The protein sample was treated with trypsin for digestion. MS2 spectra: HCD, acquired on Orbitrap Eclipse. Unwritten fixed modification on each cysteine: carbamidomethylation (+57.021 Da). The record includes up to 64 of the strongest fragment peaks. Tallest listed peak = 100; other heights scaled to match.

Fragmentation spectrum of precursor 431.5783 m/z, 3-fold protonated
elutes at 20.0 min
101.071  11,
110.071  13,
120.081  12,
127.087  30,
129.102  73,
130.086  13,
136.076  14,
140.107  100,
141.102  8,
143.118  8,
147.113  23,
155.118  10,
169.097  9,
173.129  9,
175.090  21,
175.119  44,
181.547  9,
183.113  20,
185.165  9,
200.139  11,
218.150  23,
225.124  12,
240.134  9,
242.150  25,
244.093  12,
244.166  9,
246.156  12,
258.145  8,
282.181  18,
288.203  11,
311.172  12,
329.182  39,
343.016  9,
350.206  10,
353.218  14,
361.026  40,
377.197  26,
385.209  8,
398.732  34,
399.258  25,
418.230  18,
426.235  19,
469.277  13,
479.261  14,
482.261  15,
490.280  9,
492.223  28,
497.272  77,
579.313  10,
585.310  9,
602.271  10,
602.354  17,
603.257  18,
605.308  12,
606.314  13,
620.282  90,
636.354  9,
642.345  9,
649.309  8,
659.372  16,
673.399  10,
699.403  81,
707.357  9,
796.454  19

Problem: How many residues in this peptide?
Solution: It contains 12 residues.

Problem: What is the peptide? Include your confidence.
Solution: {"KEAPAPPK(prop)AEAK": "90%"}

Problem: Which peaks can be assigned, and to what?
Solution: y1+ (147.11), y2+ (218.15), y4+ (418.23), y5+ (602.35), y6+ (699.40), y6++ (350.21), y7+ (796.45), y7++ (398.73), b2+ (258.15), b3+ (329.18), b4+ (426.24), b5+ (497.27), y1-H2O+ (129.10), y1-NH3+ (130.09), y2-H2O+ (200.14), b2-H2O+ (240.13), b3-H2O+ (311.17), b5-H2O+ (479.26), a5+ (469.28), int. PK(prop)A (353.22), int. K(prop)AE (385.21), int. PK(prop)AE (482.26), int. PPK(prop)AE (579.31)